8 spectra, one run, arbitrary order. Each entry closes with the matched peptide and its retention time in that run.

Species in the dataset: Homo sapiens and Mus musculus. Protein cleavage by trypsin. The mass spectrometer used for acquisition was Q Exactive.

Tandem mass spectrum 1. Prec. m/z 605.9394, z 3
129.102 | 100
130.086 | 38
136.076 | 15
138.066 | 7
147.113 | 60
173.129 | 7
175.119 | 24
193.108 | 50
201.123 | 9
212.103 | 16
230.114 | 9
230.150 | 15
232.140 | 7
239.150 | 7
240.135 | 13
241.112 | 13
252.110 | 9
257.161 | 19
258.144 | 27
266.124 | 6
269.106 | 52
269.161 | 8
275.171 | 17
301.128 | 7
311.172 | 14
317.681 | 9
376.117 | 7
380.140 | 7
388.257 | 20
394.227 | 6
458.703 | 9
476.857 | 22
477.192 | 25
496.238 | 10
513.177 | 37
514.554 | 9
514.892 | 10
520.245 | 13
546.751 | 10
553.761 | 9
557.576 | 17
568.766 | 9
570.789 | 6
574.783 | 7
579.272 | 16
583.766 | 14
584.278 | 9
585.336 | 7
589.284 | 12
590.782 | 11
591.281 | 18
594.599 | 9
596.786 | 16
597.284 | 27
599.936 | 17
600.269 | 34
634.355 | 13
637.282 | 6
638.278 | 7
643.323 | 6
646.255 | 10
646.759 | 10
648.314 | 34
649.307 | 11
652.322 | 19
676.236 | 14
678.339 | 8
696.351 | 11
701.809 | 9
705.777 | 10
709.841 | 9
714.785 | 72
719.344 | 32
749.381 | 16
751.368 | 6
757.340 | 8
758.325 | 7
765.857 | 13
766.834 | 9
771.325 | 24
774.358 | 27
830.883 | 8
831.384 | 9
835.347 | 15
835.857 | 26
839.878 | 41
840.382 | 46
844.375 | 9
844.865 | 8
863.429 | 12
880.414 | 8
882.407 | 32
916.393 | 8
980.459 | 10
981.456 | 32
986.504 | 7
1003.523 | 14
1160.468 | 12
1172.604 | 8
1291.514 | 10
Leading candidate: HMEDYHTDRQDIQK, probability 99%
Explained peaks:
| m/z | ion |
|---|---|
| 129.102 | y1-H2O |
| 130.086 | y1-NH3 |
| 136.076 | Y immonium |
| 147.113 | y1 |
| 241.112 | a2 |
| 257.161 | y2-H2O |
| 258.144 | y2-NH3 |
| 269.106 | b2 |
| 275.171 | y2 |
| 376.117 | int MED |
| 380.140 | b3-H2O |
| 388.257 | y3 |
| 394.227 | y6 2+ |
| 513.177 | b4 |
| 570.789 | y9 2+ |
| 599.936 | parent-H2O 3+ |
| 600.269 | parent-NH3 3+ |
| 643.323 | y10-H2O 2+ |
| 652.322 | y10 2+ |
| 676.236 | b5 |
| 705.777 | b11-H2O 2+ |
| 709.841 | y11 2+ |
| 714.785 | b11 2+ |
| 771.325 | b12 2+ |
| 774.358 | y12 2+ |
| 830.883 | y13-H2O 2+ |
| 831.384 | y13-H2O 2+ isotope |
| 835.347 | b13 2+ |
| 839.878 | y13 2+ |
| 840.382 | y13 2+ isotope |
| 1003.523 | y8 |
Eluted at 35.3 min

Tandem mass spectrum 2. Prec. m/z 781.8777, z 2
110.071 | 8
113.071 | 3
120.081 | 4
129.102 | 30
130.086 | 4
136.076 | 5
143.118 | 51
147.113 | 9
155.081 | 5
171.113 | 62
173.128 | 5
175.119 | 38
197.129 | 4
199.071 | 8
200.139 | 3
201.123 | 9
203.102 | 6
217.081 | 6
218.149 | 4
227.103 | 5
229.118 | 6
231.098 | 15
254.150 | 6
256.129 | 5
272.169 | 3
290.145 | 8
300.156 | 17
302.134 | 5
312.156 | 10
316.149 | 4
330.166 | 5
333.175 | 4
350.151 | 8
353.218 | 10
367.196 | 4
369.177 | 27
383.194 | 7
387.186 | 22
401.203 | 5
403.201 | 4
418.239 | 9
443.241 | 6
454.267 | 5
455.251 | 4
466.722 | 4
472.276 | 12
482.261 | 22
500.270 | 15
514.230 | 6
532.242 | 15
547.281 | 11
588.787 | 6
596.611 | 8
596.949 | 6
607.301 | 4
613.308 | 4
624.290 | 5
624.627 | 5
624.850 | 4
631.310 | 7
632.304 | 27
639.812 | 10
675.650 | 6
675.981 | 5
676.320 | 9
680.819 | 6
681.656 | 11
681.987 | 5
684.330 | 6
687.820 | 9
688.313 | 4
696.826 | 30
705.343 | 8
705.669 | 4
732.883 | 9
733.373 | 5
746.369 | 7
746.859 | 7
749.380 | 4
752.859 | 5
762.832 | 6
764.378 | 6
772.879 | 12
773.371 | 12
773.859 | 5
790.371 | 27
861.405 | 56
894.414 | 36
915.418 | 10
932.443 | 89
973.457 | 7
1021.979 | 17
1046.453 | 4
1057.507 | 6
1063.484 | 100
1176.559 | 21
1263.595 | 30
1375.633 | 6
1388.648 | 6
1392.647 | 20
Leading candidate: AVESLMAANEEKDR, probability 99%
Explained peaks:
| m/z | ion |
|---|---|
| 143.118 | a2 |
| 171.113 | b2 |
| 173.128 | int SL-CO |
| 175.119 | y1 |
| 199.071 | int ES-H2O |
| 201.123 | int SL |
| 217.081 | int ES |
| 229.118 | int VE |
| 290.145 | y2 |
| 300.156 | b3 |
| 312.156 | int ESL-H2O |
| 316.149 | int VES |
| 330.166 | int ESL |
| 369.177 | b4-H2O |
| 387.186 | b4 |
| 403.201 | int SLMA |
| 418.239 | y3 |
| 466.722 | y8 2+ |
| 472.276 | a5 |
| 482.261 | b5-H2O |
| 500.270 | b5 |
| 532.242 | y9 2+ |
| 547.281 | y4 |
| 588.787 | y10 2+ |
| 613.308 | b6-H2O |
| 631.310 | b6 |
| 632.304 | y11 2+ |
| 676.320 | y5 |
| 684.330 | b7-H2O |
| 687.820 | y12-H2O 2+ |
| 688.313 | y12-NH3 2+ |
| 696.826 | y12 2+ |
| 746.369 | y13 2+ |
| 772.879 | parent-H2O 2+ |
| 773.371 | parent-NH3 2+ |
| 790.371 | y6 |
| 861.405 | y7 |
| 915.418 | y8-NH3 |
| 932.443 | y8 |
| 1046.453 | y9-NH3 |
| 1063.484 | y9 |
| 1176.559 | y10 |
| 1263.595 | y11 |
| 1375.633 | y12-NH3 |
| 1388.648 | b13 |
| 1392.647 | y12 |
Eluted at 56.2 min

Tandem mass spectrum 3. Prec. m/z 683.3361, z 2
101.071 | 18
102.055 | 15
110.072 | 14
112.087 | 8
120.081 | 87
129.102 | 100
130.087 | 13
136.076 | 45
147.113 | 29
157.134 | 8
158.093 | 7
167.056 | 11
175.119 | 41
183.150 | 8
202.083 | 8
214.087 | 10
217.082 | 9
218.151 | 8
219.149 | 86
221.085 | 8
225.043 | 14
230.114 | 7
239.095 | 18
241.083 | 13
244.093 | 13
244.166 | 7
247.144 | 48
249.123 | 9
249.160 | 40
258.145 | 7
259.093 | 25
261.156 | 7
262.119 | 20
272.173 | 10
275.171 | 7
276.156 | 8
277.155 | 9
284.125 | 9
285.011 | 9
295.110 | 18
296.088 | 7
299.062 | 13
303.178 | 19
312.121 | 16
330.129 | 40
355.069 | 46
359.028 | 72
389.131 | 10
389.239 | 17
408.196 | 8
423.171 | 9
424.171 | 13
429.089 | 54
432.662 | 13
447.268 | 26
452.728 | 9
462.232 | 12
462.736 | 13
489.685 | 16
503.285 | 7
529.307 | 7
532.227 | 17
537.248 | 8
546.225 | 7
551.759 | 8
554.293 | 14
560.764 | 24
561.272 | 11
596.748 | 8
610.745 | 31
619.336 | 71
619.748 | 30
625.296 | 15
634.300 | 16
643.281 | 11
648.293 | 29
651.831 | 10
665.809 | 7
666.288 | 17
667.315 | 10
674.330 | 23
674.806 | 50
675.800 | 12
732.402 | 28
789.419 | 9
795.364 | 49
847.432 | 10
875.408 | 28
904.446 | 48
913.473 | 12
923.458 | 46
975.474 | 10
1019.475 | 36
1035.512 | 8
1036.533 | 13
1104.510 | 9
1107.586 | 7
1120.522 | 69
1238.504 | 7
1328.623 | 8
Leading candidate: EEAIKFSEEQR, probability 99%
Explained peaks:
| m/z | ion |
|---|---|
| 101.071 | Q immonium |
| 102.055 | a1 |
| 112.087 | R-NH3 immonium |
| 120.081 | F immonium |
| 158.093 | y1-NH3 |
| 175.119 | y1 |
| 241.083 | b2-H2O |
| 259.093 | b2 |
| 277.155 | b5-H2O 2+ |
| 303.178 | y2 |
| 312.121 | b3-H2O |
| 330.129 | b3 |
| 462.232 | y7 2+ |
| 462.736 | y7 2+ isotope |
| 554.293 | y9 2+ |
| 648.293 | y5 |
| 674.330 | parent-H2O 2+ |
| 795.364 | y6 |
| 923.458 | y7 |
| 1036.533 | y8 |
| 1107.586 | y9 |
Eluted at 53.0 min

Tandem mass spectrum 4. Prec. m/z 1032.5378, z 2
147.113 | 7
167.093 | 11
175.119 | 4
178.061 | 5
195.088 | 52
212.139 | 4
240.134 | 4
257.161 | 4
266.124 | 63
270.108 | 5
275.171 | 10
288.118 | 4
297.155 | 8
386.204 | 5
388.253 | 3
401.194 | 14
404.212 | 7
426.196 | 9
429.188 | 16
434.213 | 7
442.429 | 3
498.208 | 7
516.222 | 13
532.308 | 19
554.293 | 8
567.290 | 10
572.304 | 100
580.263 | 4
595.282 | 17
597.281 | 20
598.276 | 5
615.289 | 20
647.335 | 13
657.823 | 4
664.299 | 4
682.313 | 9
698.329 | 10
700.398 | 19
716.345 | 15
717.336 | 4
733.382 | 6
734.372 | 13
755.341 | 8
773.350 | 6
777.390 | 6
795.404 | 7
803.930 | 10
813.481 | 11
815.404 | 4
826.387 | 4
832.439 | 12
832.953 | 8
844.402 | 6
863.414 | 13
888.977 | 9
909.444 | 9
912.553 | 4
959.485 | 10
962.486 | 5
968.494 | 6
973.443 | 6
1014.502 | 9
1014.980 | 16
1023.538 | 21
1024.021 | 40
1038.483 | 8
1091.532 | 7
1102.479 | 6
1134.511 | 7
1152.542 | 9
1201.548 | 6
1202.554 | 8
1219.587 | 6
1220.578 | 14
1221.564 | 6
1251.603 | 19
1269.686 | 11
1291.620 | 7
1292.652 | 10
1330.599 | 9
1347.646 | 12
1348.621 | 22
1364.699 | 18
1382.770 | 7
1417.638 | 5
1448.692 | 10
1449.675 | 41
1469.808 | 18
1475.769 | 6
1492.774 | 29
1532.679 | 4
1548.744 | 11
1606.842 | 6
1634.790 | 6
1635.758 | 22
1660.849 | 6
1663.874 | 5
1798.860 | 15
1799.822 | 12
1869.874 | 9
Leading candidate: ASELGHSLNENVLKPAQEK, probability 98%
Explained peaks:
| m/z | ion |
|---|---|
| 147.113 | y1 |
| 167.093 | int GH-CO |
| 195.088 | int GH |
| 270.108 | b3-H2O |
| 288.118 | b3 |
| 297.155 | int PAQ |
| 386.204 | y3-H2O |
| 404.212 | y3 |
| 426.196 | int PAQE |
| 554.293 | y5-H2O |
| 567.290 | a6 |
| 572.304 | y5 |
| 595.282 | b6 |
| 664.299 | b7-H2O |
| 682.313 | b7 |
| 700.398 | y6 |
| 777.390 | b8-H2O |
| 795.404 | b8 |
| 803.930 | y14 2+ |
| 813.481 | y7 |
| 832.439 | y15 2+ |
| 888.977 | y16 2+ |
| 909.444 | b9 |
| 912.553 | y8 |
| 959.485 | b18 2+ |
| 1023.538 | parent-H2O 2+ |
| 1024.021 | parent-NH3 2+ |
| 1038.483 | b10 |
| 1134.511 | b11-H2O |
| 1152.542 | b11 |
| 1251.603 | b12 |
| 1269.686 | y11 |
| 1347.646 | b13-NH3 |
| 1382.770 | y12 |
| 1469.808 | y13 |
| 1492.774 | b14 |
| 1606.842 | y14 |
| 1660.849 | b16 |
| 1663.874 | y15 |
Eluted at 67.9 min

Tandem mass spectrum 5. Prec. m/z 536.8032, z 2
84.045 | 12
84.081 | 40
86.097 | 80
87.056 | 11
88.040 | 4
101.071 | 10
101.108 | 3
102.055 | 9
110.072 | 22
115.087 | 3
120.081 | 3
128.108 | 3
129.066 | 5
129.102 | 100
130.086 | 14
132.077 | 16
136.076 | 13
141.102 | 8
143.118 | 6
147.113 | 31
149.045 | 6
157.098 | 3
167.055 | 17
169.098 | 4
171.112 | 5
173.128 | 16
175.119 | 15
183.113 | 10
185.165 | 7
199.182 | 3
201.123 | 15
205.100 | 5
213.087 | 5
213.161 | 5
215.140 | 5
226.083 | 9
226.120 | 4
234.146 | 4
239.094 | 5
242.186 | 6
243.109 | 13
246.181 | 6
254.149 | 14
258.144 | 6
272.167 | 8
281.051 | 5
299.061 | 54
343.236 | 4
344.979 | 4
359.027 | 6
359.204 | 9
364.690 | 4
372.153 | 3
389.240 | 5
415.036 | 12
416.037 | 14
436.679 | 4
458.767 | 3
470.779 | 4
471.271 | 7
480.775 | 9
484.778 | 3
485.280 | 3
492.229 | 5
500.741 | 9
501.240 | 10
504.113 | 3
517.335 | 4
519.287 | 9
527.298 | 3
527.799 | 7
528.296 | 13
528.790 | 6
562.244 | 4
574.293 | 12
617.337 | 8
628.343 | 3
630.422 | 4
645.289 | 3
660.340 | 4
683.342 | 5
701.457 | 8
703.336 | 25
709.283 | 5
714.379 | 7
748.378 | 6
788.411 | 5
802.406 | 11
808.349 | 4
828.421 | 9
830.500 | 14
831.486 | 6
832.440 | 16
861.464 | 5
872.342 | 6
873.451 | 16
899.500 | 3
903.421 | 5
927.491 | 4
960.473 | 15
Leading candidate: NQEAIKLEK, probability 99%
Explained peaks:
| m/z | ion |
|---|---|
| 84.045 | E-H2O immonium |
| 84.081 | K-NH3 immonium |
| 86.097 | L/I immonium |
| 87.056 | a1 |
| 101.071 | Q immonium |
| 101.108 | K immonium |
| 102.055 | E immonium |
| 129.102 | y1-H2O |
| 130.086 | y1-NH3 |
| 147.113 | y1 |
| 226.083 | b2-NH3 |
| 243.109 | b2 |
| 258.144 | y2-H2O |
| 372.153 | b3 |
| 389.240 | y3 |
| 470.779 | y8-H2O 2+ |
| 471.271 | y8-NH3 2+ |
| 517.335 | y4 |
| 527.799 | parent-H2O 2+ |
| 528.296 | parent-NH3 2+ |
| 630.422 | y5 |
| 701.457 | y6 |
| 830.500 | y7 |
Probable second peptide in the scan: ISAVESQPSR/2 at m/z 537.28, with y1 175.119, b2 201.123, y3 359.204, y5 574.293, y6 703.336, y7 802.406, y9 960.473
Eluted at 35.3 min

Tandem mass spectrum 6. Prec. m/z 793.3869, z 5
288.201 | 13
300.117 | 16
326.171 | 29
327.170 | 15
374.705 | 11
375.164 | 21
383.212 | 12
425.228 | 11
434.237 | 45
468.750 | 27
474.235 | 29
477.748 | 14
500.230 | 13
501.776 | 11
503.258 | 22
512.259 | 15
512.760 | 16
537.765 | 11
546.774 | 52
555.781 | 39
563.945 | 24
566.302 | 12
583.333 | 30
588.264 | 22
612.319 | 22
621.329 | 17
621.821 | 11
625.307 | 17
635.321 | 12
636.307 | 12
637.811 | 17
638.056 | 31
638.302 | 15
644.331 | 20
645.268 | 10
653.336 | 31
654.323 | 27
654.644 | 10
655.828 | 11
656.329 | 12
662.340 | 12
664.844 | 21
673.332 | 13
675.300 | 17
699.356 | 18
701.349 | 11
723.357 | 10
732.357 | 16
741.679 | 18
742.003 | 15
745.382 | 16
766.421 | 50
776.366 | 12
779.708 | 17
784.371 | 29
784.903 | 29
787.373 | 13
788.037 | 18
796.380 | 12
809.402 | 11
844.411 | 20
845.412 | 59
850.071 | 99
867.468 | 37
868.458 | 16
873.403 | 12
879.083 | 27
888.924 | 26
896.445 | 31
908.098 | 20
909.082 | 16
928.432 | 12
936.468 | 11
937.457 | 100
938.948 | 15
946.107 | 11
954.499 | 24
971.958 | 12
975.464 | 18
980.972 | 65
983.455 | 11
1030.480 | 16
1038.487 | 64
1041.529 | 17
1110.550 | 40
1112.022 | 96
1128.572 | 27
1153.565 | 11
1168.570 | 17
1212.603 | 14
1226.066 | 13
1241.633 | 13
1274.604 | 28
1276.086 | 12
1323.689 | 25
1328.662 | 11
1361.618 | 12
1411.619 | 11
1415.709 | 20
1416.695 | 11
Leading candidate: RPPSQSLTSSSLSSPDIFDSPSPEEDKEEHISLAHR, probability 99%
Explained peaks:
| m/z | ion |
|---|---|
| 300.117 | int SPD |
| 326.171 | int PDI |
| 327.170 | b6 2+ |
| 374.705 | b7-H2O 2+ |
| 383.212 | y3 |
| 425.228 | b8-H2O 2+ |
| 434.237 | b8 2+ |
| 468.750 | b9-H2O 2+ |
| 477.748 | b9 2+ |
| 512.259 | b10-H2O 2+ |
| 512.760 | b10-NH3 2+ |
| 537.765 | y9-NH3 2+ |
| 555.781 | b11-H2O 2+ |
| 563.945 | y14 3+ |
| 566.302 | b5 |
| 583.333 | y5 |
| 588.264 | int PDIFD |
| 612.319 | b12-H2O 2+ |
| 621.329 | b12 2+ |
| 625.307 | y16 3+ |
| 635.321 | b6-H2O |
| 636.307 | b6-NH3 |
| 653.336 | b6 |
| 654.323 | y17 3+ |
| 655.828 | b13-H2O 2+ |
| 656.329 | b13-NH3 2+ |
| 664.844 | b13 2+ |
| 675.300 | int PDIFDS |
| 699.356 | b14-H2O 2+ |
| 723.357 | y12-H2O 2+ |
| 732.357 | y12 2+ |
| 741.679 | y19 3+ |
| 766.421 | b7 |
| 845.412 | y14 2+ |
| 850.071 | y22 3+ |
| 867.468 | b8 |
| 879.083 | y23 3+ |
| 888.924 | y15 2+ |
| 908.098 | y24 3+ |
| 937.457 | y16 2+ |
| 954.499 | b9 |
| 971.958 | y17-H2O 2+ |
| 980.972 | y17 2+ |
| 1038.487 | y18 2+ |
| 1041.529 | b10 |
| 1110.550 | b11-H2O |
| 1112.022 | y19 2+ |
| 1128.572 | b11 |
| 1168.570 | y20 2+ |
| 1226.066 | y21 2+ |
| 1241.633 | b12 |
| 1274.604 | y22 2+ |
| 1328.662 | b13 |
| 1361.618 | y24 2+ |
| 1415.709 | b14 |
Eluted at 97.5 min

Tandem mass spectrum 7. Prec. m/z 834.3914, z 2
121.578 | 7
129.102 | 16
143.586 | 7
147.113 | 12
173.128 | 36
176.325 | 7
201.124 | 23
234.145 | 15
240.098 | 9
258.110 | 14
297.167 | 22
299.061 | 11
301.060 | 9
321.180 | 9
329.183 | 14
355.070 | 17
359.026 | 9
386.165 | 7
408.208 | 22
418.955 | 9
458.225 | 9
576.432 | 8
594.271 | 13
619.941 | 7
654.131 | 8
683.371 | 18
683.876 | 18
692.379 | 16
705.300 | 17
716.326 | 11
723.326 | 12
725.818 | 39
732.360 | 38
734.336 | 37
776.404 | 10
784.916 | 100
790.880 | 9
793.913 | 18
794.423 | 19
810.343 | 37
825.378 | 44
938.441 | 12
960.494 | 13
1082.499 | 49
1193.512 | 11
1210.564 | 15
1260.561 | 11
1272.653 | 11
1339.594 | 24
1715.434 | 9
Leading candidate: SLQEQGSKSEGESSSK, probability 99%
Explained peaks:
| m/z | ion |
|---|---|
| 129.102 | y1-H2O |
| 147.113 | y1 |
| 173.128 | a2 |
| 201.124 | b2 |
| 234.145 | y2 |
| 240.098 | int QE-H2O |
| 258.110 | int QE |
| 321.180 | y3 |
| 329.183 | b3 |
| 386.165 | int QEQ |
| 408.208 | y4 |
| 458.225 | b4 |
| 594.271 | y6 |
| 705.300 | y7-H2O |
| 723.326 | y7 |
| 725.818 | y14-NH3 2+ |
| 734.336 | y14 2+ |
| 790.880 | y15 2+ |
| 810.343 | y8 |
| 825.378 | parent-H2O 2+ |
| 938.441 | y9 |
| 1082.499 | y11 |
| 1193.512 | y12-NH3 |
| 1210.564 | y12 |
| 1260.561 | b12 |
| 1339.594 | y13 |
Eluted at 23.4 min

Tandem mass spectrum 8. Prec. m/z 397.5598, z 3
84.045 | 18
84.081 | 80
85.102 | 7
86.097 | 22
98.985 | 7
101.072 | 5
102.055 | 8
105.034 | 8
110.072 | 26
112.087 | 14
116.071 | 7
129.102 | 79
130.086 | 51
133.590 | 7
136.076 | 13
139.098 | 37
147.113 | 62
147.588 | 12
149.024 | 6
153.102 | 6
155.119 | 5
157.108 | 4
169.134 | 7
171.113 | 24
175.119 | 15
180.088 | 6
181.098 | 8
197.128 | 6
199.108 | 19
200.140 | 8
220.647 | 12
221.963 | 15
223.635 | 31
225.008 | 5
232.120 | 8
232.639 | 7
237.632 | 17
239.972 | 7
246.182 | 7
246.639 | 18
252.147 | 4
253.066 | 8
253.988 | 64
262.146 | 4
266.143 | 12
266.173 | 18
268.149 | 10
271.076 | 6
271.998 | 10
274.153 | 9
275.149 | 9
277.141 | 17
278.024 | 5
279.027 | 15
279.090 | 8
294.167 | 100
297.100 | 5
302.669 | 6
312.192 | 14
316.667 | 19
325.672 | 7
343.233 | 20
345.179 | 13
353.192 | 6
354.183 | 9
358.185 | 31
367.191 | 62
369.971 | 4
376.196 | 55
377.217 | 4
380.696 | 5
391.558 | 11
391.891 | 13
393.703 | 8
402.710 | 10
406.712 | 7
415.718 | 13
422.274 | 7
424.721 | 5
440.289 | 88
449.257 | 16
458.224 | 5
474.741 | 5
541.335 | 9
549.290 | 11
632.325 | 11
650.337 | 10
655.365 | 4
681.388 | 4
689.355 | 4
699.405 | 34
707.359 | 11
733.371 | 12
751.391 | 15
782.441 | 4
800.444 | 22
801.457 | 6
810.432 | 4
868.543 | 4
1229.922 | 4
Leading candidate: RHPTGTTPPVK, probability 99%
Explained peaks:
| m/z | ion |
|---|---|
| 84.081 | K-NH3 immonium |
| 110.072 | H immonium |
| 112.087 | R-NH3 immonium |
| 129.102 | y1-H2O |
| 130.086 | y1-NH3 |
| 147.113 | y1 |
| 147.588 | b2 2+ |
| 169.134 | int PV-CO |
| 171.113 | int PT-CO |
| 181.098 | int PT-H2O |
| 197.128 | int PV |
| 199.108 | int PT |
| 220.647 | y4 2+ |
| 237.632 | b4-H2O 2+ |
| 246.182 | y2 |
| 246.639 | b4 2+ |
| 266.143 | b5-H2O 2+ |
| 266.173 | a2 |
| 275.149 | b5 2+ |
| 277.141 | b2-NH3 |
| 294.167 | b2 |
| 316.667 | b6-H2O 2+ |
| 325.672 | b6 2+ |
| 343.233 | y3 |
| 367.191 | b7-H2O 2+ |
| 376.196 | b7 2+ |
| 391.558 | parent-H2O 3+ |
| 391.891 | parent-H2O 3+ isotope |
| 415.718 | b8-H2O 2+ |
| 422.274 | y4-H2O |
| 424.721 | b8 2+ |
| 440.289 | y4 |
| 449.257 | y9 2+ |
| 458.224 | int PTGTT |
| 541.335 | y5 |
| 549.290 | b5 |
| 632.325 | b6-H2O |
| 650.337 | b6 |
| 681.388 | y7-H2O |
| 699.405 | y7 |
| 733.371 | b7-H2O |
| 751.391 | b7 |
| 782.441 | y8-H2O |
| 800.444 | y8 |
Eluted at 22.7 min